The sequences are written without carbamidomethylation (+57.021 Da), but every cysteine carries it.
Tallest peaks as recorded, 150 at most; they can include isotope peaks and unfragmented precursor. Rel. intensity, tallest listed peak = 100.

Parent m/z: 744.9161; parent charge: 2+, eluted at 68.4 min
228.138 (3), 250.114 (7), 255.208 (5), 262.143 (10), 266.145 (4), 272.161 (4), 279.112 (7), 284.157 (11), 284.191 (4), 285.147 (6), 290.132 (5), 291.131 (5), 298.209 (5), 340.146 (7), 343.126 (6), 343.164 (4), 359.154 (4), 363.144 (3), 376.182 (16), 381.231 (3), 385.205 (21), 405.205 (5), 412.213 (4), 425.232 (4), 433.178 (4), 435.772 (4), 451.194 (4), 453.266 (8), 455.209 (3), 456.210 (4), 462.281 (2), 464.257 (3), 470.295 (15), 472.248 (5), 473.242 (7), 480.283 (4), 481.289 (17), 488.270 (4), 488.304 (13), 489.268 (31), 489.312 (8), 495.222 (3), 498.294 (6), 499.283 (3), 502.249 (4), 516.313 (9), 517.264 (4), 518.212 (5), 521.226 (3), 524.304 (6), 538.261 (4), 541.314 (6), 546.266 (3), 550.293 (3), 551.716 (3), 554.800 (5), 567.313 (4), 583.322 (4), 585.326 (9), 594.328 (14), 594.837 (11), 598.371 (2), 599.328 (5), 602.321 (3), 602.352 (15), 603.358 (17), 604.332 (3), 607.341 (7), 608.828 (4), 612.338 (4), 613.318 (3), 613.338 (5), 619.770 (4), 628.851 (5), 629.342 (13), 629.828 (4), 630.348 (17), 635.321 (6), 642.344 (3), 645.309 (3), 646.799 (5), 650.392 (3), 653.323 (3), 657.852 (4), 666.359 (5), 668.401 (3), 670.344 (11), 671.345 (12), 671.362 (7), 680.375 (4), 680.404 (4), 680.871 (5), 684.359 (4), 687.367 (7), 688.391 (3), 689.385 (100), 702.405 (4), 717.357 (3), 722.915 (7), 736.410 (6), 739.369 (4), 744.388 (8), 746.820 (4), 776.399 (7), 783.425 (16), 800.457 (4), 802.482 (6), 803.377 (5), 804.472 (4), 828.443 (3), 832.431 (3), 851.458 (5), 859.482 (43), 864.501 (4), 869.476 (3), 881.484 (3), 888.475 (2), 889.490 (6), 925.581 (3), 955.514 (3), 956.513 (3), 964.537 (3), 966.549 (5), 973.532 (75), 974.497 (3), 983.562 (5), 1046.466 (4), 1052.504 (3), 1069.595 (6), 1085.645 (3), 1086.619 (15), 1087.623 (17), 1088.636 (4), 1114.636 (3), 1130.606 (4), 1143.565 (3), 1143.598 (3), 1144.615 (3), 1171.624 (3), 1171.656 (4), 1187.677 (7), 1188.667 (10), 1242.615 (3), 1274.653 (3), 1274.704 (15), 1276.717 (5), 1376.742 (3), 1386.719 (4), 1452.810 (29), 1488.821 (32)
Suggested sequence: LTSTLNGISILNDK
Chance of being right: 99%
Next best: none
Modifications: none
Chemical formula: C64H113N17O23
Calculated monoisotopic mass: 1487.8195 Da
Error: -1.3 ppm
Matched intensity: 48%
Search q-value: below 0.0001
Precursor neutral mass: 1487.818 Da
Annotation: y2+ 262.143; b3-H2O+ 284.157; LND internal 343.164; y3-NH3+ 359.154; y3+ 376.182; b4-H2O+ 385.205; y4-NH3+ 472.248; y4+ 489.268; b5-H2O+ 498.294; b5+ 516.313; y5-NH3+ 585.326; y11++ 594.328; y5+ 602.352; b6-H2O+ 612.338; b6-NH3+ 613.318; y12-H2O++ 628.851; y12-NH3++ 629.342; b6+ 630.348; b7-NH3+ 670.344; y6-H2O+ 671.362; b7+ 687.367; y6+ 689.385; p-NH3++ 736.410; b8-NH3+ 783.425; b8+ 800.457; y7+ 802.482; y8+ 859.482; b9-H2O+ 869.476; y9-H2O+ 955.514; y9-H2O+ isotope 956.513; y9+ 973.532; b10-NH3+ 983.562; y10-NH3+ 1069.595; y10+ 1086.619; y10+ isotope 1087.623; y11+ 1187.677; y12+ 1274.704

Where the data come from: The sample material stems from Flavobacterium johnsoniae. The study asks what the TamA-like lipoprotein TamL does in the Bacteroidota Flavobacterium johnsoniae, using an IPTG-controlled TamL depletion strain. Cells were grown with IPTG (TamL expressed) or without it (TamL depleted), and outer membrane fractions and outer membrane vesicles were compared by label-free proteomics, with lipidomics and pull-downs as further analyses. The sample: medium: CYE medium. The protease used was trypsin. Acquisition was done on timsTOF Pro.